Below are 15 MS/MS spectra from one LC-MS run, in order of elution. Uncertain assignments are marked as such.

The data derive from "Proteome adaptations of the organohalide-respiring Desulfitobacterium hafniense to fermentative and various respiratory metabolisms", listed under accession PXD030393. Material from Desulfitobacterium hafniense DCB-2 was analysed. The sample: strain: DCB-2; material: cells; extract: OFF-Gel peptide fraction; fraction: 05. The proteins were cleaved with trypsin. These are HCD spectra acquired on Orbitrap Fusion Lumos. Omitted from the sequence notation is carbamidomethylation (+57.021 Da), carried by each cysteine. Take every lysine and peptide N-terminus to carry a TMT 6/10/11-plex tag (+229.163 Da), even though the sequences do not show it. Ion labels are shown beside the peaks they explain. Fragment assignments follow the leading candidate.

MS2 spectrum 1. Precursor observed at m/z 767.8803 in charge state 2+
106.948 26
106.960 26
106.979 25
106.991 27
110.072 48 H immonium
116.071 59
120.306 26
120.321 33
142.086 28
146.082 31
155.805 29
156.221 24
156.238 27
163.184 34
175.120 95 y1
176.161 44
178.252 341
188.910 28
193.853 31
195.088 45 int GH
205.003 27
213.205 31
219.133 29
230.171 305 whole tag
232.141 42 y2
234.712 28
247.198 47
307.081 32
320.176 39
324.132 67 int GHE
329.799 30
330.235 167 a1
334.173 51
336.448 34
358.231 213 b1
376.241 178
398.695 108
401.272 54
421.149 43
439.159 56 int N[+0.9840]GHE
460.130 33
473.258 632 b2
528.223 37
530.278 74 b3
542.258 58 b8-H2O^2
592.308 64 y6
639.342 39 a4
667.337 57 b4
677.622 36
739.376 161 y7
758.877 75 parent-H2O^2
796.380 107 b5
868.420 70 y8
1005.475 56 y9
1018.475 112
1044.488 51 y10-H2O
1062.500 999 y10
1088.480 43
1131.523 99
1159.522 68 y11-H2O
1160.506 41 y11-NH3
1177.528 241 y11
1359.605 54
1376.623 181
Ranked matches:
1. QN[+0.9840]GHEFGTTTGR, very strong
Explained intensity: 64%
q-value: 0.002

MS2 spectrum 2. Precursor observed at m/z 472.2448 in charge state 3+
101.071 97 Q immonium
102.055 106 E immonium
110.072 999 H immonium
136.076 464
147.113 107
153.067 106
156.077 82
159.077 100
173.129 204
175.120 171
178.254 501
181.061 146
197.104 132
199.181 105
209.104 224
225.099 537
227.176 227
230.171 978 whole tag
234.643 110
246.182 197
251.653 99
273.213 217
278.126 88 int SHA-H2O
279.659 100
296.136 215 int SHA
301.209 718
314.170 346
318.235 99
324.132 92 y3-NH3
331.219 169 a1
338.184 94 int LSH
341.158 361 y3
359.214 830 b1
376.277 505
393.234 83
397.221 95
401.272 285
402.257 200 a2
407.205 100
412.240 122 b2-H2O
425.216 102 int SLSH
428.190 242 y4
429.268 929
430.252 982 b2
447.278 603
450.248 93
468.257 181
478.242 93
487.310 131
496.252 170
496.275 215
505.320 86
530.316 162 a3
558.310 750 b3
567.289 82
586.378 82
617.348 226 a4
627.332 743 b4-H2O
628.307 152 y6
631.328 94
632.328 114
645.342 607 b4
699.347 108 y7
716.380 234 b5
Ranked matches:
1. EAQSAASLSHAN, very strong
Explained intensity: 49%
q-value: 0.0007

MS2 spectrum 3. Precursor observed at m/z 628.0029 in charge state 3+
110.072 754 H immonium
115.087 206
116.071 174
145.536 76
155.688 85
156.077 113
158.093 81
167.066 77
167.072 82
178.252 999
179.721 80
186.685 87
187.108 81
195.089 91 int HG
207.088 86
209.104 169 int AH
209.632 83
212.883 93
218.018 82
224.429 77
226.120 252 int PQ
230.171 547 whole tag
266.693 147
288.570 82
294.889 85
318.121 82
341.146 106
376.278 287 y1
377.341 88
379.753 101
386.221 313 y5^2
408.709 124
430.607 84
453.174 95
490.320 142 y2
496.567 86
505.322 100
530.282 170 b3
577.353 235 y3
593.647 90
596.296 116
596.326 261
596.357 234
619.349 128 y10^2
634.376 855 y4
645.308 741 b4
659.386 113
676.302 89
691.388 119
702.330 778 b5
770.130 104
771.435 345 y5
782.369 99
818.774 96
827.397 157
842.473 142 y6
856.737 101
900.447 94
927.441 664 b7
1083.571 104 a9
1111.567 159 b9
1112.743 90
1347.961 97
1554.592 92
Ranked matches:
1. NGEN[+0.9840]GPQLAHGSNK, very strong
Explained intensity: 55%
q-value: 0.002

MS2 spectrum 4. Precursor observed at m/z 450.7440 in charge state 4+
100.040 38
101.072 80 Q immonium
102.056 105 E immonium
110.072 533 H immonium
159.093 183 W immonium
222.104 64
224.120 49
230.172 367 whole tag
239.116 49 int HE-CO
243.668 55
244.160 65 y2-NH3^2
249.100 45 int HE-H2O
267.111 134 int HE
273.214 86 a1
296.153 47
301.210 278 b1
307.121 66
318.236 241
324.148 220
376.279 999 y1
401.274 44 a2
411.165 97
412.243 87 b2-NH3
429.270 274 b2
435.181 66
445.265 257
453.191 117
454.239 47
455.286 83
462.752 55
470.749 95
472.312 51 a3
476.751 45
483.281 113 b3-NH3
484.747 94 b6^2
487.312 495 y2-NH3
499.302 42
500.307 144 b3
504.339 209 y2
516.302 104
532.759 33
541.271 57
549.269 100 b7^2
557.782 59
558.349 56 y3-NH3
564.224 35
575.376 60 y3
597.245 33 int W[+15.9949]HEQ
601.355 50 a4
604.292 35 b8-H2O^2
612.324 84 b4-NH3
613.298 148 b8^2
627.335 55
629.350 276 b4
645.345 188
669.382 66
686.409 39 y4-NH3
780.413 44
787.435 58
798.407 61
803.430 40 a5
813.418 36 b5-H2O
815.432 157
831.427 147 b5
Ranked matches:
1. AQAEW[+15.9949]HEQAQK, weak
2. AQAEWH[+15.9949]EQAQK, very weak
Localization is not certain.

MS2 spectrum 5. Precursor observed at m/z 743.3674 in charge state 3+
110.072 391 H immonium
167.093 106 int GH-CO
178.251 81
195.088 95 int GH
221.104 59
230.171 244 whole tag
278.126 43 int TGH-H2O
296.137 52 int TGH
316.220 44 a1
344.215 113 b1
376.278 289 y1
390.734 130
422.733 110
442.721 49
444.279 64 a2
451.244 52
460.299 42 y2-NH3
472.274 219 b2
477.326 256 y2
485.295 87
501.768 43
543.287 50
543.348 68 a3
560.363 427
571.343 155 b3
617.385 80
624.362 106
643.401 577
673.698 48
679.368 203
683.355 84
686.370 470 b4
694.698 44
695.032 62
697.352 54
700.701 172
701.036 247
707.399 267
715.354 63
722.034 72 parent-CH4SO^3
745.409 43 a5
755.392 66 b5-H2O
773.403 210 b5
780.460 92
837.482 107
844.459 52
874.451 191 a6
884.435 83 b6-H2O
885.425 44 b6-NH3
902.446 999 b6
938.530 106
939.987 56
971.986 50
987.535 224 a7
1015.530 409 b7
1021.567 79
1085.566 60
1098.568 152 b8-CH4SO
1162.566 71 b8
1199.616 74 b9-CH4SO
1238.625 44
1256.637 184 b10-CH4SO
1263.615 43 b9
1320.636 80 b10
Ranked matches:
1. NQVDSEIM[+15.9949]TGHMM[+31.9898]TK, very weak
2. NQVDSEIM[+15.9949]TGHM[+31.9898]MTK, very weak
3. NQVDSEIMTGHM[+31.9898]M[+15.9949]TK, very weak
Localization is not certain.

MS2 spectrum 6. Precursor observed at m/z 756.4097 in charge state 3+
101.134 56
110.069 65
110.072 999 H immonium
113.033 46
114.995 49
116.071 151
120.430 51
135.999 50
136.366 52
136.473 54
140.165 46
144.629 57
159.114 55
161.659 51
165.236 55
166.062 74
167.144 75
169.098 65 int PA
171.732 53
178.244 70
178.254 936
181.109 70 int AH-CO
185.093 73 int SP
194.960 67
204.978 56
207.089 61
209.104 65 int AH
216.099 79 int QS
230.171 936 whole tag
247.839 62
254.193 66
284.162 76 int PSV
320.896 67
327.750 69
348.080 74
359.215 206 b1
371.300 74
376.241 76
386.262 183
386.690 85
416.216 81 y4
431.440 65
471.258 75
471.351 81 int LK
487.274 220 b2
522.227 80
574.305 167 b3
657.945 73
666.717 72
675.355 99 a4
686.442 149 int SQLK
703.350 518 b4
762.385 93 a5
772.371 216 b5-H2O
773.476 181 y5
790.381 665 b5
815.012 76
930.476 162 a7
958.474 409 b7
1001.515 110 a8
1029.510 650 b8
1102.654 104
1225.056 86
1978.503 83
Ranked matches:
1. EQSESPAAHSQLKPSVN, very strong
Explained intensity: 63%
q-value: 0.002

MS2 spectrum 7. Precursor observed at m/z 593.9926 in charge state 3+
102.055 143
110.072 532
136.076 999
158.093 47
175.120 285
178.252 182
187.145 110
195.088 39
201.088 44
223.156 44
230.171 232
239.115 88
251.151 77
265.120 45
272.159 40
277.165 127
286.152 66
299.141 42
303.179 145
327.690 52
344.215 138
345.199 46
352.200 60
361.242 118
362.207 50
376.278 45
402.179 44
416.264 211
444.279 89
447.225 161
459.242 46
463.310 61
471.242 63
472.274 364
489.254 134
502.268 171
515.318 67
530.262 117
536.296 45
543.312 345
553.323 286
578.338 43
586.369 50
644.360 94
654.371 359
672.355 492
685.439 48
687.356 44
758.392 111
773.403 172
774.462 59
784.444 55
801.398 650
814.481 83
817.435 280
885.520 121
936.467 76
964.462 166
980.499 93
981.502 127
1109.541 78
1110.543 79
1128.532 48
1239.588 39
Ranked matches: no confident match

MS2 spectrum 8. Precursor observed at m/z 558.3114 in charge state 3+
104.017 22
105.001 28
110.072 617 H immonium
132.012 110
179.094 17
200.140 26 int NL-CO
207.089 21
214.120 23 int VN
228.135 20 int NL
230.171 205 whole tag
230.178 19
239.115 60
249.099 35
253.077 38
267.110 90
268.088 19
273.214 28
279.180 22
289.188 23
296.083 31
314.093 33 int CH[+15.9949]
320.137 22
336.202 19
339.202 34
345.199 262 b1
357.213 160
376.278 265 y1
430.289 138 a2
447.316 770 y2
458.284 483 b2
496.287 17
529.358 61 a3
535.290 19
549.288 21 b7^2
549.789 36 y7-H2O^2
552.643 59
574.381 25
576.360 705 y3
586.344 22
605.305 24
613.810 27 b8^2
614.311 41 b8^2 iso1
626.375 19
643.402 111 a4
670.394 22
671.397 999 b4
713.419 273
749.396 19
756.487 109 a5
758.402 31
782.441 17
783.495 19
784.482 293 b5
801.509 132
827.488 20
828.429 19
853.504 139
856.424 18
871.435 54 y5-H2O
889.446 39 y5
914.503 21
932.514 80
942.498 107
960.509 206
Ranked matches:
1. DIVNLCH[+15.9949]EAK, very weak

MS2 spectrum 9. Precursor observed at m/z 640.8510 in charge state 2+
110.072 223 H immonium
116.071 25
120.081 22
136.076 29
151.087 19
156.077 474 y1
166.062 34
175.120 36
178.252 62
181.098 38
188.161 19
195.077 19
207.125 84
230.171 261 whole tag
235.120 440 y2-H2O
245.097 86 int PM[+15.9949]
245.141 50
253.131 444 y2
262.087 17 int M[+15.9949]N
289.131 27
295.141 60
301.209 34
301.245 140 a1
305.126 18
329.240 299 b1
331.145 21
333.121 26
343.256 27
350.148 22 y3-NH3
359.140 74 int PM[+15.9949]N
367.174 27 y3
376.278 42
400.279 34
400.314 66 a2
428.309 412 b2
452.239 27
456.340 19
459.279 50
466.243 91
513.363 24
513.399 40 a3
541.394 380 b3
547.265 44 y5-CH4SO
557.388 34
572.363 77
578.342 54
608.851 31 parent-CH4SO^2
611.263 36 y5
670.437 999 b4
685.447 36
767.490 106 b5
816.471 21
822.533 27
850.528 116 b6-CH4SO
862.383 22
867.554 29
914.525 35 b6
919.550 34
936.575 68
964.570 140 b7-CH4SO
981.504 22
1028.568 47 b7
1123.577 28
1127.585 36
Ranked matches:
1. VVLEPM[+15.9949]NPH, very strong
Explained intensity: 78%
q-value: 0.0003

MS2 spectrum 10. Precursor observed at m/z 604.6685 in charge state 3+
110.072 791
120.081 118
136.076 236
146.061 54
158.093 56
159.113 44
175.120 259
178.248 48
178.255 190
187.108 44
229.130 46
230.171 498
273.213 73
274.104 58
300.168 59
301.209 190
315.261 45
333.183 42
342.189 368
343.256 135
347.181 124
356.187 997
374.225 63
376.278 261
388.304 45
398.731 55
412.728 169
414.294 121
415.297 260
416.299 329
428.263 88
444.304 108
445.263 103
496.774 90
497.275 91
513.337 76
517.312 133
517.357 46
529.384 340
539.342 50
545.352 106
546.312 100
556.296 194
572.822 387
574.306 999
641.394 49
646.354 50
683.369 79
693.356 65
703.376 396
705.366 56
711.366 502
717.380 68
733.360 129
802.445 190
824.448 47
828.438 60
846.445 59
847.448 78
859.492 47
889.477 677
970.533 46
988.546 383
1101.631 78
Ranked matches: unidentified

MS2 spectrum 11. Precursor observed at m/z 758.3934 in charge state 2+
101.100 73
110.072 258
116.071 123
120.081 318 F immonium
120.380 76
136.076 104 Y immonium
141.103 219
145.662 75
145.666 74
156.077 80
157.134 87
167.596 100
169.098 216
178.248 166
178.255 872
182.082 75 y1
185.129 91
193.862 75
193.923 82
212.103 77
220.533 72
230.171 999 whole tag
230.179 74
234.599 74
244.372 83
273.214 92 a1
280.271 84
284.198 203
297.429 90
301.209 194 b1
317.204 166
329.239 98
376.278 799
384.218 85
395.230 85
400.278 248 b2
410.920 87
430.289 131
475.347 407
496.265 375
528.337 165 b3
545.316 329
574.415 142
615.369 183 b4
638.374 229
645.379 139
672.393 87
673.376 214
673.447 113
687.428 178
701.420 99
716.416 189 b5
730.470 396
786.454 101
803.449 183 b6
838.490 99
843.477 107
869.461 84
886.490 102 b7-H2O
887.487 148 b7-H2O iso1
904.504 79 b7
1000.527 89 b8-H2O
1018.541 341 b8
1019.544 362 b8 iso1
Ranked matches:
1. AVQSTSTNPAFY selected as M+1, very strong
Explained intensity: 33%
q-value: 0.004

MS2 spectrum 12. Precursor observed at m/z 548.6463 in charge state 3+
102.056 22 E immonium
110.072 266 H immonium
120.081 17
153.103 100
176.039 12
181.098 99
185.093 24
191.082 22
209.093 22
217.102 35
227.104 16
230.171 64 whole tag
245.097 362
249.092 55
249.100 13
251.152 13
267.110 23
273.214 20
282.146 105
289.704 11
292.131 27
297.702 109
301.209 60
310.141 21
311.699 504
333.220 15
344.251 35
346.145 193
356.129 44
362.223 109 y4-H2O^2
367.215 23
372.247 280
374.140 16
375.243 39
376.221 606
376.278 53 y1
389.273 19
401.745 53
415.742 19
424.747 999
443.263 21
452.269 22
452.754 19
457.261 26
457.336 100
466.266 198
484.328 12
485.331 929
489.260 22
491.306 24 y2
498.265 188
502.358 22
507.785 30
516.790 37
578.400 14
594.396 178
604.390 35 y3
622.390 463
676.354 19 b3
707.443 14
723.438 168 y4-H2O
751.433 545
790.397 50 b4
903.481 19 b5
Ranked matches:
1. W[+31.9898]VENLHLDK, weak

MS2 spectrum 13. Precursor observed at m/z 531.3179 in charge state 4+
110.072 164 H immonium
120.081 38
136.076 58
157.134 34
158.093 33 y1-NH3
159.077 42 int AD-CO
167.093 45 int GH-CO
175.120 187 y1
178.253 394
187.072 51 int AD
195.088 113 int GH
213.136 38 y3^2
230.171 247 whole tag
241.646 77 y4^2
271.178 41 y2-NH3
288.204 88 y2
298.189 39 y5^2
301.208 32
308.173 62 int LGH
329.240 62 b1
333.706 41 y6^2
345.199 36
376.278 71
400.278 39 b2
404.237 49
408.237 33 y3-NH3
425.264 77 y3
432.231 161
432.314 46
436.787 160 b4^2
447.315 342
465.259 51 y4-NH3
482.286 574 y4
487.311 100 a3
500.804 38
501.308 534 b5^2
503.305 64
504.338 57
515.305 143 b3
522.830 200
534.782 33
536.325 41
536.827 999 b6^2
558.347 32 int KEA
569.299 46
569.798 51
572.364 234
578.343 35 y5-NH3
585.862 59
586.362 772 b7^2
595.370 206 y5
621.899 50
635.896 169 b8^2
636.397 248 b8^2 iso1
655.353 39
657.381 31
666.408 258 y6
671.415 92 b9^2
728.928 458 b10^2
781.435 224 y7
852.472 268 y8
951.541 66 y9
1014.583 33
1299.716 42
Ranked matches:
1. VADKEAVVADALGHLR, very strong
Explained intensity: 75%
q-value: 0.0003

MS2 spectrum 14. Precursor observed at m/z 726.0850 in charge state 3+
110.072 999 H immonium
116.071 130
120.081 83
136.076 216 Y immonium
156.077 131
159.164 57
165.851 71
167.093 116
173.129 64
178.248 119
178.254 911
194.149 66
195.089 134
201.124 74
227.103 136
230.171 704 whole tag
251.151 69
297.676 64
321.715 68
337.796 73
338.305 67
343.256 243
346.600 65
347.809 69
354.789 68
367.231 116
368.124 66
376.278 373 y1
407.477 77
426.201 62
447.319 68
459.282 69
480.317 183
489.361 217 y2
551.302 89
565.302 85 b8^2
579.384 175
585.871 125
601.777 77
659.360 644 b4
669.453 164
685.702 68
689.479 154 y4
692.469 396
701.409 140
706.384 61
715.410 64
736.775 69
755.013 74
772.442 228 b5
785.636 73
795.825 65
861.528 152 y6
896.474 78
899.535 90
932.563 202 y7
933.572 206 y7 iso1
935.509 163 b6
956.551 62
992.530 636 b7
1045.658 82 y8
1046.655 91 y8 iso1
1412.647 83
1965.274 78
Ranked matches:
1. SINDLYGHLAGDSILK selected as M+2, very strong
Explained intensity: 48%

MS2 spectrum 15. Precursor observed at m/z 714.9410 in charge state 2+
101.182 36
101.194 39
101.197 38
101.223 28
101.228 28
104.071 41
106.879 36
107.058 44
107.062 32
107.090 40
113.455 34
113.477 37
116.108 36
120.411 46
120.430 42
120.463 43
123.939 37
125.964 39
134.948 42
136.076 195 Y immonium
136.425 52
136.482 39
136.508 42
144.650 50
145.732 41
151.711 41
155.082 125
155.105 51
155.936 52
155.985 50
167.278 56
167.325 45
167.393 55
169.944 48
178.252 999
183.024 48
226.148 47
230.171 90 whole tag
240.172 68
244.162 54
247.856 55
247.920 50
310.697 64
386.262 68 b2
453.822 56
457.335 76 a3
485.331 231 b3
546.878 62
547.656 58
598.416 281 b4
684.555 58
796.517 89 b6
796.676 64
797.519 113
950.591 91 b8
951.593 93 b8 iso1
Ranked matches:
1. VGVLPTPGIAYL, weak